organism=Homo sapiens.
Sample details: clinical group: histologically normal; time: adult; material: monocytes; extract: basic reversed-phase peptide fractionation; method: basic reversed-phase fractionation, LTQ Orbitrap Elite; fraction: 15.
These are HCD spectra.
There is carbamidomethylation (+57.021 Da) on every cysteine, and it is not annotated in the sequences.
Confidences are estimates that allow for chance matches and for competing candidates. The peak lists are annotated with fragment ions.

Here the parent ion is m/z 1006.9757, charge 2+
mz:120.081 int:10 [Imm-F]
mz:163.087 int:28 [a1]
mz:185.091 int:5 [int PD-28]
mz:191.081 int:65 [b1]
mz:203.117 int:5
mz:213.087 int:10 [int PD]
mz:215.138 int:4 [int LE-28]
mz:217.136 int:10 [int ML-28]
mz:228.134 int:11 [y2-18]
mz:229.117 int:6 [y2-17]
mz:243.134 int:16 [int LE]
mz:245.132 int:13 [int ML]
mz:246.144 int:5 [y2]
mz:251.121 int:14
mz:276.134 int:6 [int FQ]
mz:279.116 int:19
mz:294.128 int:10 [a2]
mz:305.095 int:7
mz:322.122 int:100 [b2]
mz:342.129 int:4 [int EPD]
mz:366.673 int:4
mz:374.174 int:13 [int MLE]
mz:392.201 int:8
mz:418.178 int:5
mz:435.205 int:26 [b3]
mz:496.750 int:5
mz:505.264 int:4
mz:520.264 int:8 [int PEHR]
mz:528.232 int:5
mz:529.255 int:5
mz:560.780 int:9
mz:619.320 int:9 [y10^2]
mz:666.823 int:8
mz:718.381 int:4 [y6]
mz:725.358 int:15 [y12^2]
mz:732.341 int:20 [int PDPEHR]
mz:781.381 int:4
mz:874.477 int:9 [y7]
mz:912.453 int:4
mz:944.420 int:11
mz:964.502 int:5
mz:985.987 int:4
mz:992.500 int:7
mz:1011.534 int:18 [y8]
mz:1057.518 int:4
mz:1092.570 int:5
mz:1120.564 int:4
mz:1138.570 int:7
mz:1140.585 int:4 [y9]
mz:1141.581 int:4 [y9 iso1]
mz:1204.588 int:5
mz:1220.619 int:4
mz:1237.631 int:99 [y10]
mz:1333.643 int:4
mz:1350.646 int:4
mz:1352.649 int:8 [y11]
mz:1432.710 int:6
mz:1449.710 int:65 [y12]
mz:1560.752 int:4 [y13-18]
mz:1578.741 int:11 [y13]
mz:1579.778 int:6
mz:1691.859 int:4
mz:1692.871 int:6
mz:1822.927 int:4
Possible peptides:
- (carb)-FMLEPDPEHRPDIFQV (probable)
Molecular formula: C91H133N23O27S | Precursor error: -4.6 ppm | Explained intensity: 76% | Bonds covered: 11 of 15 | Protein: BMP-2-inducible protein kinase (BMP2K, Q9NSY1) | Location: 296-311 | Organism: Homo sapiens | Precursor neutral mass: 2011.937 Da | Order taken from the database: P11-F14, Q15-V16